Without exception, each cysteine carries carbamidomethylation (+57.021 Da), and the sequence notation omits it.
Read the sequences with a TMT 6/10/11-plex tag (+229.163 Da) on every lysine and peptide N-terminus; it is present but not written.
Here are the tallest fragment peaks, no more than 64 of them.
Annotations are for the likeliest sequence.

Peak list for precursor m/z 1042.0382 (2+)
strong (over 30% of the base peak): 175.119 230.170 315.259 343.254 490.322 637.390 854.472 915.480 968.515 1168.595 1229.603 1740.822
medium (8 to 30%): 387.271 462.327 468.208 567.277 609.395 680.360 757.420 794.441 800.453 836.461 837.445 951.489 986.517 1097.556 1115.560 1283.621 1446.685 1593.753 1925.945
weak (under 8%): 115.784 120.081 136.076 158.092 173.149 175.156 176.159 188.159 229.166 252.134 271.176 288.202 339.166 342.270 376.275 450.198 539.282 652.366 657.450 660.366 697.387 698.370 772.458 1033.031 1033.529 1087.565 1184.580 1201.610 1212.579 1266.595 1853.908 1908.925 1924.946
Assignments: 120.081 -> immonium F | 136.076 -> immonium Y | 158.092 -> y1-NH3 | 175.119 -> y1 | 230.170 -> tag ion | 252.134 -> internal-PPG | 271.176 -> y2-NH3 | 288.202 -> y2 | 315.259 -> a1 | 339.166 -> internal-PPGS | 343.254 -> b1 | 387.271 -> y3 | 462.327 -> a2 | 468.208 -> internal-PPGSE | 490.322 -> b2 | 567.277 -> internal-PPGSEV | 609.395 -> a3 | 637.390 -> b3 | 660.366 -> y6 | 757.420 -> y7 | 772.458 -> a4 | 800.453 -> b4 | 836.461 -> y8-H2O | 837.445 -> y8-NH3 | 854.472 -> y8 | 915.480 -> b5 | 951.489 -> y9-NH3 | 968.515 -> y9 | 986.517 -> b6 | 1033.031 -> p-H2O(2+) | 1033.529 -> p-NH3(2+) | 1087.565 -> a7 | 1097.556 -> y10 | 1115.560 -> b7 | 1168.595 -> y11 | 1201.610 -> a8 | 1212.579 -> b8-NH3 | 1229.603 -> b8 | 1266.595 -> y12-NH3 | 1283.621 -> y12 | 1446.685 -> y13 | 1593.753 -> y14 | 1740.822 -> y15
Candidate peptides:
1) IFFYDAENPPGSEVLR, probability 99%
Modified residues: only the fixed ones
Chemical formula: C94[13C]4H144N21[15N]O28
Mass error: -0.3 ppm
Explained intensity: 89%
Cleavages seen: 13 of 15
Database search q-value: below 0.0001
Protein: Serum paraoxonase/arylesterase 1 (Pon1, P52430)
Residues: 291-306

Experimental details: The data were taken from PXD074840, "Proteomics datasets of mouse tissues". Taxon: Mus musculus. Digestion was done with trypsin. Instrument = Orbitrap Exploris 240; fragmentation = HCD.